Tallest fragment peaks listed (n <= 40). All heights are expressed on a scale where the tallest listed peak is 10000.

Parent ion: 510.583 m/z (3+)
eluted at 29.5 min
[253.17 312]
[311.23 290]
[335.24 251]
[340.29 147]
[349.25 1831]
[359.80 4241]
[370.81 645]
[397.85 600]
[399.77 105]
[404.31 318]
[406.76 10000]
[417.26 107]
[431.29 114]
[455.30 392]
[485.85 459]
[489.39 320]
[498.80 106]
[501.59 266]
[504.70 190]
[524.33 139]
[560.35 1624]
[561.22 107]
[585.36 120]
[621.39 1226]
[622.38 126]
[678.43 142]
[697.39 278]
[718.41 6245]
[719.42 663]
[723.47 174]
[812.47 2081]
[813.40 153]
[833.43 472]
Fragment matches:
ion	m/z
y4	621.39
y4 2+	311.23
y5	718.41
y5 2+	359.80
y6	833.43
y7 2+	485.85
b3	560.35
b4	697.39
b4 2+	349.25
b5	812.47
b5 2+	406.76
b6 2+	455.30
b5-H2O 2+	397.85
b3 M+1	561.22
y4 M+1	622.38
y5 M+1	719.42
b5 M+1	813.40
Possible peptides:
1. [+229.1629]-NSEHDPPYWR [secure, 99%]
PTMs: a TMT 6/10/11-plex tag on the N-terminus
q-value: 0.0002
Source protein: Mannosyl-oligosaccharide glucosidase (MOGS, Q13724)
Position in protein: 742-751
Taxon: Homo sapiens
Observed mass: 1528.727 Da
Residues the ladder does not order: N1-E3, P7-R10

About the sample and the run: Origin (species): Homo sapiens. Recorded for this sample: run type: fraction series; strain: Jurkat; material: cells; health: T-cell acute lymphoblastic leukemia cell line; time: 4 hours; tmt channels: vehicle (DMSO) x3, ALV1 1 µM, ALV2 1 µM; fraction: 24. Digestion was done with trypsin. Spectra were recorded on Orbitrap Fusion Lumos using CID fragmentation. Fragment tolerance: 0.5 m/z.